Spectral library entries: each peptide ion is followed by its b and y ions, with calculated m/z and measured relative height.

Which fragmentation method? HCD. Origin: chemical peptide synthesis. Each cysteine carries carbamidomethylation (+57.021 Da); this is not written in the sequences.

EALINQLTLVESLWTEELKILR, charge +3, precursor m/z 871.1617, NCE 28
175.119	17	y1
201.087	40	b2
288.203	6	y2
314.171	51	b3
401.287	6	y3
427.255	6	b4
541.298	3	b5
594.343	9	y9^2+
694.401	9	y11^2+
758.922	20	y12^2+
771.509	9	y6
808.456	26	y13^2+
864.998	17	y14^2+
900.551	11	y7
915.522	74	y15^2+
972.064	54	y16^2+
1001.599	29	y8
1036.094	26	y17^2+
1093.115	100	y18^2+
1149.657	40	y19^2+
1187.678	40	y9
1206.199	6	y20^2+
1224.683	3	b11
1300.762	11	y10
1516.837	29	y12
1615.905	14	y13
1728.990	6	y14
1830.037	3	y15

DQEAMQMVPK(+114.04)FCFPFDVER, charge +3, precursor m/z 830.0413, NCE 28
175.119	3	y1
244.093	16	b2
373.135	10	b3
381.693	4	y6^2+
403.230	3	y3
444.173	11	b4
575.213	4	b5
665.325	1	y5
703.272	4	b6
729.845	2	y10^2+
762.378	22	y6
778.372	100	y11^2+
827.906	10	y12^2+
834.312	5	b7
893.426	3	y13^2+
909.446	9	y7
933.380	5	b8
957.456	2	y14^2+
1022.976	3	y15^2+
1058.494	3	y16^2+
1069.477	8	y8
1123.016	1	y17^2+
1216.546	9	y9
1555.736	17	y11

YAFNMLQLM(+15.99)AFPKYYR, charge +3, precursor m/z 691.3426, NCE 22
175.119	2	y1
235.108	34	b2
382.176	12	b3
437.235	2	y6^2+
496.219	5	b4
546.271	6	y8^2+
602.813	10	y9^2+
627.260	6	b5
666.842	25	y10^2+
723.384	48	y11^2+
726.393	6	y5
788.904	34	y12^2+
845.926	57	y13^2+
919.460	100	y14^2+
954.979	17	y15^2+

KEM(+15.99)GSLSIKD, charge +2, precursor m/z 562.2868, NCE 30
134.045	5	y1
258.145	5	b2
262.140	100	y2
375.224	10	y3
405.180	5	b3
462.256	10	y4
495.768	10	b9^2+
549.234	2	b5
662.318	14	b6
719.393	7	y7
749.350	31	b7
862.434	86	b8
866.429	10	y8
995.471	12	y9

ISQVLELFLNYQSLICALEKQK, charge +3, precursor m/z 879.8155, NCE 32
147.113	43	y1
201.123	23	b2
275.171	26	y2
329.182	67	b3
403.266	55	y3
428.250	53	b4
532.309	35	y4
645.393	24	y5
670.377	23	b6
716.430	39	y6
740.895	30	y12^2+
854.459	62	y14^2+
876.461	94	y7
927.993	90	y15^2+
984.535	53	y16^2+
989.545	46	y8
1049.056	53	y17^2+
1102.629	33	y9
1105.598	65	y18^2+
1189.661	100	y10
1317.719	66	y11
1320.720	23	b11
1480.783	35	y12
1594.826	54	y13
1707.910	27	y14

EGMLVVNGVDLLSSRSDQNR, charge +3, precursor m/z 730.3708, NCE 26
175.119	2	y1
187.071	5	b2
318.112	13	b3
417.220	2	y3
431.196	8	b4
530.264	7	b5
531.768	1	y9^2+
588.310	4	y10^2+
629.333	3	b6
645.823	4	y11^2+
695.358	3	y12^2+
723.868	15	y13^2+
780.890	40	y14^2+
830.424	100	y15^2+
879.958	51	y16^2+
936.500	20	y17^2+
1002.021	2	y18^2+

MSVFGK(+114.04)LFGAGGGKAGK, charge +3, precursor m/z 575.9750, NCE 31
147.113	5	y1
204.134	6	y2
219.080	32	b2
259.158	2	y6^2+
275.171	9	y3
287.669	11	y7^2+
318.148	13	b3
323.188	9	y8^2+
351.698	12	y9^2+
403.266	3	y4
425.233	15	y10^2+
460.288	4	y5
465.217	3	b4
481.775	3	y11^2+
517.309	11	y6
574.331	55	y7
602.844	14	y12^2+
631.354	62	y13^2+
645.368	20	y8
702.389	71	y9
704.888	100	y14^2+
754.423	34	y15^2+
764.376	7	b6
790.406	1	b16^2+
797.939	52	y16^2+
849.458	41	y10
877.460	6	b7
962.542	23	y11
1024.528	2	b8
1261.701	3	y13

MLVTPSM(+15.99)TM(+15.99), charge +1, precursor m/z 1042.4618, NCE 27
245.132	3	b2
267.101	3	y2
344.200	2	b3
414.136	5	y3
445.248	4	b4
501.168	3	y4
598.221	100	y5
629.333	1	b6
699.269	27	y6
776.368	3	b7
798.337	3	y7
877.416	3	b8

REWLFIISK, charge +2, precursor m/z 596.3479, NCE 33
147.113	39	y1
234.145	99	y2
286.151	2	b2
293.161	1	b4^2+
347.229	27	y3
366.695	7	b5^2+
423.237	6	b6^2+
460.313	6	y4
472.230	2	b3
479.779	1	b7^2+
523.295	3	b8^2+
585.314	26	b4
607.381	4	y5
732.383	74	b5
845.467	100	b6
906.545	2	y7
958.551	52	b7
1035.587	1	y8
1045.583	16	b8

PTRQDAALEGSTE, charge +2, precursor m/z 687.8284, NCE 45
148.060	72	y1
199.108	8	b2
249.108	50	y2
335.169	20	b6^2+
336.140	1	y3
355.209	27	b3
370.688	7	b7^2+
483.267	6	b4
598.294	95	b5
635.288	2	y6
669.331	56	b6
706.325	2	y7
740.369	100	b7
853.453	23	b8
982.495	10	b9
1039.517	6	b10